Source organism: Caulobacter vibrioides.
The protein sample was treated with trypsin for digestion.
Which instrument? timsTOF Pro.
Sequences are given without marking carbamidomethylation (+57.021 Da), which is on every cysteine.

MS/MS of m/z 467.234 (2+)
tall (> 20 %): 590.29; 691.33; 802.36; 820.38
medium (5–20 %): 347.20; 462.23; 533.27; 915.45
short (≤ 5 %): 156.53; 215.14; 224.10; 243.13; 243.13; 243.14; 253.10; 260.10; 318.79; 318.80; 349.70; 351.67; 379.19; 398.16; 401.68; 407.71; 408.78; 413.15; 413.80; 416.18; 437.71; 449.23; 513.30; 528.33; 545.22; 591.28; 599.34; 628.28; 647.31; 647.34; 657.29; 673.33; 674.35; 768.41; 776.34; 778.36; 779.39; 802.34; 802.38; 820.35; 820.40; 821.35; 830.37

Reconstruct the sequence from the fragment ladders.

With a charge of 2+, the precursor at m/z 467.234 amounts to 932.453 Da as a neutral molecule.

Beginning at water plus a proton (19.018), read the y ions from the C-terminus:
y 347.20: +328.18 = a stretch that the mass alone does not identify
y 462.23: +115.03 = D
y 533.27: +71.04 = A
y 590.29: +57.02 = G
y 691.33: +101.04 = T
y 820.38: +129.05 = E
From the last y ion to the intact peptide (MH+): 113.08 = L/I

These singly charged ions give only part of the sequence: LETGAD[328.18 Da]. Read L as L or I.

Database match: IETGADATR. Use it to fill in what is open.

- ATR: calculated 328.186, observed 328.18
Its calculated mass is 932.456 Da, and the precursor gives 932.453.

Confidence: 0.99
Matched peaks: 215.14 [a2]; 243.13 [b2]; 347.20 [y3]; 401.68 [y8-H2O^2]; 462.23 [y4]; 533.27 [y5]; 590.29 [y6]; 673.33 [y7-H2O]; 691.33 [y7]; 802.36 [y8-H2O]; 820.38 [y8]